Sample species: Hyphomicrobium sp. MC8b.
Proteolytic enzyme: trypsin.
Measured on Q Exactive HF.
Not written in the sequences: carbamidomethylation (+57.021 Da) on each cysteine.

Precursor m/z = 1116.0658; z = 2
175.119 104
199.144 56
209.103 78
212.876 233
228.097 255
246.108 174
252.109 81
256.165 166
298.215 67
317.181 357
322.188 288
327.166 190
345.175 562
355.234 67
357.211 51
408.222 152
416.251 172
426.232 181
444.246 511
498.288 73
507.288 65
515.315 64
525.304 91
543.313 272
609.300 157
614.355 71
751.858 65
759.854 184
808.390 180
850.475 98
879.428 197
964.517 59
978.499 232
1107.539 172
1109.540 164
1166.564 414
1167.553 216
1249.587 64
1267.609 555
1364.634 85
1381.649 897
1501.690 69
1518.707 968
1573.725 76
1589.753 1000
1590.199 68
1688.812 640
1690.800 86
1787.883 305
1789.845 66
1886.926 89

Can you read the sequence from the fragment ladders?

For the precursor at m/z 1116.0658 in charge state 2+, the neutral mass is 2230.117 Da.

For the y series, read from the C-terminus and start from water plus a proton (19.018):
y1 175.119: +156.101 = R
y2 322.188: +147.069 = F
y? 609.300: +287.112 = a gap, perhaps T + W
y? 808.390: +199.090 = a gap, perhaps A + Q
y? 879.428: +71.038 = A
y? 978.499: +99.071 = V
y? 1109.540: +131.041 = M
y? 1166.564: +57.024 = G
y? 1267.609: +101.045 = T
y? 1381.649: +114.040 = N
y? 1518.707: +137.058 = H
y? 1589.753: +71.046 = A
y? 1688.812: +99.059 = V
y? 1787.883: +99.071 = V
Remaining mass between the last y ion and MH+: 443.24 = a stretch that the mass alone does not identify

b series, read from the N-terminus, beginning at a proton (1.007):
b? 246.108: +245.101 = a gap, perhaps M + N
b? 345.175: +99.067 = V
b? 444.246: +99.071 = V
b? 543.313: +99.067 = V
b? 850.475: +307.162 = a stretch that the mass alone does not identify
b? 964.517: +114.042 = N

Result: {245.101}VVVVAHNTGMVA{199.090}{287.112}FR, incomplete where a mass is shown.

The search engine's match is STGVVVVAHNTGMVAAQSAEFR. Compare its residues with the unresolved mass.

245.101 = STG (calculated 245.101)
199.090 = AQ (calculated 199.096)
287.112 = SAE (calculated 287.112)
Whole peptide: calculated 2230.116 Da, measured 2230.117.

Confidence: confident, 99%
Fragment matches: 175.119 (y1), 199.144 (internal VV), 209.103 (internal AH), 228.097 (b3-H2O), 246.108 (b3), 252.109 (internal HN), 256.165 (internal GVV), 317.181 (a4), 322.188 (y2), 327.166 (b4-H2O), 345.175 (b4), 355.234 (internal GVVV), 357.211 (internal TGVV), 416.251 (a5), 426.232 (b5-H2O), 444.246 (b5), 515.315 (a6), 525.304 (b6-H2O), 543.313 (b6), 609.300 (y5), 759.854 (y14^2), 808.390 (y7), 850.475 (b9), 879.428 (y8), 964.517 (b10), 978.499 (y9), 1107.539 (prec-NH3^2), 1109.540 (y10), 1166.564 (y11), 1249.587 (y12-H2O), 1267.609 (y12), 1364.634 (y13-NH3), 1381.649 (y13), 1501.690 (y14-NH3), 1518.707 (y14), 1589.753 (y15), 1688.812 (y16), 1787.883 (y17), 1886.926 (y18)